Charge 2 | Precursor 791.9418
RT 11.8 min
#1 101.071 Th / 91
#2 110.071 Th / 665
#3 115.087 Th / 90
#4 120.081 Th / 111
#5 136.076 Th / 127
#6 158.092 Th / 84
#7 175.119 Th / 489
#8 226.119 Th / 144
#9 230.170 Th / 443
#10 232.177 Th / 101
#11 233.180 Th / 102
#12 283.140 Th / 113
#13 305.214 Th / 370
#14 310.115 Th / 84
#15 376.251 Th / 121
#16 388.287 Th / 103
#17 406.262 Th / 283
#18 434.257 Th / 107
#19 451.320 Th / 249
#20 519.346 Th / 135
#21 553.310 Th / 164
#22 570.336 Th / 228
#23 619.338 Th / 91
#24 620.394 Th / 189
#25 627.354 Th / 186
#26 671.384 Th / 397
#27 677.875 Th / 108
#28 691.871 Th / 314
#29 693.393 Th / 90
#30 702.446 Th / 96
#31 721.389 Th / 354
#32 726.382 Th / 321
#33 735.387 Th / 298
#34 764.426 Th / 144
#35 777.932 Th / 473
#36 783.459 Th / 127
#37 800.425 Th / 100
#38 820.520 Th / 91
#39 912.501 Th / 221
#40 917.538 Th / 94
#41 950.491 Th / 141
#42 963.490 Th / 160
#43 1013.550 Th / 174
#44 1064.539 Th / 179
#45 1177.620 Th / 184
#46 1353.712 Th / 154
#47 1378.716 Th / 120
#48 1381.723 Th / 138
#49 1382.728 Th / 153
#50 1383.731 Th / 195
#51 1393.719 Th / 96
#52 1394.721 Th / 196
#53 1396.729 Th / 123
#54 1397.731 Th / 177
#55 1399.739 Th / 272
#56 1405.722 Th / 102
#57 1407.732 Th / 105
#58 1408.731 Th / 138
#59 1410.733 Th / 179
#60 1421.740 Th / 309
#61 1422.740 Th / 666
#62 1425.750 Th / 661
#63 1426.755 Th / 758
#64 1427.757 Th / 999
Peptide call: [TMTpro]-TLTYETPQGLR (confidence 99%)
Theoretical neutral mass: 1581.8687 Da | Bonds covered: 7 of 10 | Taxon: Mus musculus | Neutral mass: 1581.869 Da | Residues the ladder does not order: P7-L10
Peak assignments: y1 175.12 | y5 570.34 | y6 671.38 | y7 800.43 | y8 963.49 | y9 1064.54 | y10 1177.62 | b1 406.26 | b2 519.35 | b3 620.39 | b4 783.46 | b5 912.50 | b6 1013.55 | y1-NH3 158.09 | y5-NH3 553.31 | int PQG 283.14 | Imm-Q 101.07 | Imm-Y 136.08 | intact tag 305.21

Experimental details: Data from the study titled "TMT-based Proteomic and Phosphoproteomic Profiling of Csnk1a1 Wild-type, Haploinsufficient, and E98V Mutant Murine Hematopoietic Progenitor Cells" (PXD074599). Sample species: Mus musculus. The sample: material: hematopoietic progenitor cells; extract: total proteome; mixed genotypes: Csnk1a1 wild type, heterozygous floxed, haploinsufficient, E98V mutant; fraction: 28. Proteins were cut into peptides with trypsin. These are HCD spectra acquired on Orbitrap Exploris 480.